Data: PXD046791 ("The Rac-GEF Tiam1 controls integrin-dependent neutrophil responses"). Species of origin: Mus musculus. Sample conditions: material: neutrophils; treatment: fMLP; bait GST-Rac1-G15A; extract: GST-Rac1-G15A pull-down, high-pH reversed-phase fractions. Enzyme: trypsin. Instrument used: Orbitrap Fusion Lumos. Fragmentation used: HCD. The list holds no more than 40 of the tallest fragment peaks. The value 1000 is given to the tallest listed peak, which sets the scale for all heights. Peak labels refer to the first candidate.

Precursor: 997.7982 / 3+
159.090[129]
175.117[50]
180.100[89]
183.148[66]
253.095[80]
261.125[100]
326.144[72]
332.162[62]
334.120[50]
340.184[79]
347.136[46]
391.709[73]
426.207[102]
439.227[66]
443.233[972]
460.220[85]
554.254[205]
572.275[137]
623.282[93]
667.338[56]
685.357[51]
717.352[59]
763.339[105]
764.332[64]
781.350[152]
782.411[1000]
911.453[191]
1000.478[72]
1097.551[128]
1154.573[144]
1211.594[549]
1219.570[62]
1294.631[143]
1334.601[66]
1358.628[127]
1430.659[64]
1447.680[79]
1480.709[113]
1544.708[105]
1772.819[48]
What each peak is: 159.090 (imm. W) | 175.117 (y1) | 261.125 (b2) | 326.144 (PNN internal) | 332.162 (b3) | 334.120 (WM(+15.99) internal) | 340.184 (EPL internal) | 347.136 (M(+15.99)AQ internal) | 391.709 (y7(2+)) | 426.207 (y4-NH3) | 439.227 (PNNI internal) | 443.233 (y4) | 460.220 (b4) | 554.254 (PNNID internal) | 572.275 (y5) | 623.282 (b5) | 667.338 (PNNIDI internal) | 685.357 (y6) | 717.352 (b7-CH4SO) | 763.339 (b7-H2O) | 781.350 (b7) | 782.411 (y7) | 911.453 (y8) | 1000.478 (y18(2+)) | 1097.551 (y10) | 1154.573 (y11) | 1211.594 (y12) | 1219.570 (b11) | 1294.631 (y13-CH4SO) | 1334.601 (b12) | 1358.628 (y13) | 1430.659 (b13-NH3) | 1447.680 (b13) | 1480.709 (y14-CH4SO) | 1544.708 (y14) | 1772.819 (y16)
Suggested sequence: LM(+15.99)AQYGTPNNIDIWM(+15.99)GGVSEPLEPNGR (almost certain, 99%)
Formula: C129H199N35O43S2
Bonds covered: 19 of 26
Protein match: Myeloperoxidase (Mpo, P11247)
Species: Mus musculus
Measured neutral mass: 2990.373 Da
Order taken from the database: L1-M2, G6-T7, P8-N9, N10-I11, V18-S19, P24-G26